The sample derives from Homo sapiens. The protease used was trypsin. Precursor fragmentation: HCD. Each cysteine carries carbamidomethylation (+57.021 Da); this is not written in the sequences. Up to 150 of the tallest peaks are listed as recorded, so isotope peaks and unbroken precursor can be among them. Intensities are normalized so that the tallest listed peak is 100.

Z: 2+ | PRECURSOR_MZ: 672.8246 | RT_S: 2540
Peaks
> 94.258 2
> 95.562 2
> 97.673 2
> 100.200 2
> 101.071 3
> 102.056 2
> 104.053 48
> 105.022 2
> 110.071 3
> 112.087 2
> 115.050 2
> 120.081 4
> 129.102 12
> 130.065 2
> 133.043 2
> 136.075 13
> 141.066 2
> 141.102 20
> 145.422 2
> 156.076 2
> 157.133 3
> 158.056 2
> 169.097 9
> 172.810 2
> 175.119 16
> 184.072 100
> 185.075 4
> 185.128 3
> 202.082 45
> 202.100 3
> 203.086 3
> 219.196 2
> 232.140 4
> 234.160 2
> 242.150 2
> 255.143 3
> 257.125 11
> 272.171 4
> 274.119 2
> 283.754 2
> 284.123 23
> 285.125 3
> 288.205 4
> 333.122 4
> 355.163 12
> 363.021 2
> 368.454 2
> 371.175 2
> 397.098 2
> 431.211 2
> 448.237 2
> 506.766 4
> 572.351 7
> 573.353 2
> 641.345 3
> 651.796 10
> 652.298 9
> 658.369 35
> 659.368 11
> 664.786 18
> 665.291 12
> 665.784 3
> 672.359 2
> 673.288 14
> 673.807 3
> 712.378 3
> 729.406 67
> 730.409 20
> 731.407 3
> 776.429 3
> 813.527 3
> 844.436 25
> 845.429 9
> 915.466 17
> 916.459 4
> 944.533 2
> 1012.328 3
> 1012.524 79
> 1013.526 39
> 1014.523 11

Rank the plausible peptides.
* (+43.01)-SAMPADAPLCLR	almost certain

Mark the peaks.
104.053 imm. M, 112.087 imm. R-NH3, 133.043 imm. C(cam), 141.102 internal PA-CO, 169.097 internal PA, 175.119 y1, 184.072 b2-H2O, 185.075 b2-H2O isotope, 202.082 b2, 203.086 internal AM, 284.123 internal PAD, 285.125 internal PAD isotope, 288.205 y2, 333.122 b3, 355.163 internal PADA, 371.175 internal PLC, 431.211 y3-NH3, 448.237 y3, 506.766 y9++, 641.345 y5-NH3, 658.369 y5, 659.368 y5 isotope, 712.378 y6-NH3, 729.406 y6, 730.409 y6 isotope, 731.407 y6 2nd isotope, 844.436 y7, 915.466 y8, 1012.524 y9, 1013.526 y9 isotope, 1014.523 y9 2nd isotope

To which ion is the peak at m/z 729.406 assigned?
The m/z 729.406 peak is y6, meaning the last 6 residues (APLCLR), charge 1+.